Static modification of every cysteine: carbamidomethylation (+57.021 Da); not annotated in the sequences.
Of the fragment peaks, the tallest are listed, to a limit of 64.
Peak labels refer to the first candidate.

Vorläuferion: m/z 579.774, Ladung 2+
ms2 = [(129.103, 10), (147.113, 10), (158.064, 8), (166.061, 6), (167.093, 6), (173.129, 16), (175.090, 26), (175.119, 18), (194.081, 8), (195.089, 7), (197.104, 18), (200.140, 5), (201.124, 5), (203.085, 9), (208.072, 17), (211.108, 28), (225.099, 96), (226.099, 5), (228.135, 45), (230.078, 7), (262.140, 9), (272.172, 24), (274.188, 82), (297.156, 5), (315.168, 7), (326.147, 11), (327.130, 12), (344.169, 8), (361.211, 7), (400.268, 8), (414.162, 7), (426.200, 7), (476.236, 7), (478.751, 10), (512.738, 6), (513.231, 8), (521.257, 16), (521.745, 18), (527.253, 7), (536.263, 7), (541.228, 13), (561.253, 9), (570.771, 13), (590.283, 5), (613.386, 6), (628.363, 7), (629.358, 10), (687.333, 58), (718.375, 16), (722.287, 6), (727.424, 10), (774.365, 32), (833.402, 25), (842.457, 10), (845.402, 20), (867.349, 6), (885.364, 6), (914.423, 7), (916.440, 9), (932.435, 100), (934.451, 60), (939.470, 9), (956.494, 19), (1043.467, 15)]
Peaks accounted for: [(175.119, "y_1"), (197.104, "a_2"), (225.099, "b_2"), (274.188, "y_2"), (326.147, "b_3"), (527.253, "y_9-H2O 2+"), (536.263, "y_9 2+"), (570.771, "prec-H2O 2+"), (718.375, "y_6"), (833.402, "y_7"), (867.349, "b_8-H2O"), (885.364, "b_8"), (916.440, "y_8-H2O"), (934.451, "y_8")]
Proposed peptides:
* SHTDTVEDVR: very high, 99%
PTMs: none | Molecular formula: C46H75N15O20 | Neutral mass: 1157.533 Da | Order taken from the database: T5-D8

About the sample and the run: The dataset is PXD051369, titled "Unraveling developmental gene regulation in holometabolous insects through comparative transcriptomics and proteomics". The biological source of the sample is Bombyx mori. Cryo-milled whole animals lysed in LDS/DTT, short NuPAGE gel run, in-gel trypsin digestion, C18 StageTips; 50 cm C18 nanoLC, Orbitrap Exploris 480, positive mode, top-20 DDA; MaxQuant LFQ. Recorded for this sample: material: whole animal; time: pupa, day 3 post-pupation; stage: pupa. The protease used was trypsin. Mass spectrometer Orbitrap Exploris 480, fragmentation HCD.